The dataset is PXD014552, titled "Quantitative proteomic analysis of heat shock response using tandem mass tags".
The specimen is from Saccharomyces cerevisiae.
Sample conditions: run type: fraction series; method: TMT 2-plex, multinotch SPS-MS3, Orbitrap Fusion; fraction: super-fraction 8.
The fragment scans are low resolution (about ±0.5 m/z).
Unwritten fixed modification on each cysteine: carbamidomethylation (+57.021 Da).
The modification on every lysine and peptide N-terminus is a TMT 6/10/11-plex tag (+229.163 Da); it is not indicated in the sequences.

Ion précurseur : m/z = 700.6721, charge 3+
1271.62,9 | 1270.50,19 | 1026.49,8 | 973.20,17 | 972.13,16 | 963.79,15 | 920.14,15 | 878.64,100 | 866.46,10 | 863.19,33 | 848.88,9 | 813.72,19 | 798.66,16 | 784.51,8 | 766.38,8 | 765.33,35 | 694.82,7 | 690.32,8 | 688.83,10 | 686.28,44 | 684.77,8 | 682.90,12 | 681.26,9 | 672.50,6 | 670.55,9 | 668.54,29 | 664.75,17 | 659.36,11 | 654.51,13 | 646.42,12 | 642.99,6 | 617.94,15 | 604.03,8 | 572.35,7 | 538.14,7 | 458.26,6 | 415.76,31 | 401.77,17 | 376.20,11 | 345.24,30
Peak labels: 376.20: y3 +NSR | 765.33: y6 +PYE | 866.46: y7 +T | 1026.49: y8 +C | 1270.50: y10 +PF | 878.64: y14^2 | 345.24: b1 +D | 458.26: b2 +I | 415.76: b5^2 +RSE | 538.14: b7^2 +PF | 617.94: b8^2 +C | 668.54: b9^2 +T | 798.66: b11^2 +PY | 863.19: b12^2 +E | 920.14: b13^2 +N | 963.79: b14^2 +S | 659.36: b9-18^2 | 694.82: precursor-18^3 | 766.38: y6 M+1 | 1271.62: y10 M+1
Rank 1: DIRSEPFCTPYENSR
Certainty: 99%
Mods: only the fixed ones; Calculated monoisotopic mass: 2098.9945 Da; Precursor error: -0.0 ppm; Cleavages seen: 10 of 14; Protein's organism: Saccharomyces cerevisiae; Precursor neutral mass: 2098.994 Da